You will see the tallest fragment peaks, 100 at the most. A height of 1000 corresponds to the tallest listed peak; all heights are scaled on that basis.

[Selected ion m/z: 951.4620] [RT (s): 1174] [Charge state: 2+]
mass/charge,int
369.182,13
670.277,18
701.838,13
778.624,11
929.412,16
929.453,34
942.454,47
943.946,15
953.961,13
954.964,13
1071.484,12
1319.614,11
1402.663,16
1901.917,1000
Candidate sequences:
#1 TPSTIPEESETGVEGGRR (prob. 60%)
Marked peaks: 369.182 = b4-H2O, 701.838 = y13++, 942.454 = b9, 1071.484 = b10, 1402.663 = y13, 1901.917 = precursor

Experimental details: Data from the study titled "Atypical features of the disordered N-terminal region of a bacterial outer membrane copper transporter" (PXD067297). The specimen is from Caulobacter vibrioides NA1000. Proteolytic enzyme: trypsin. Instrument used: timsTOF Pro.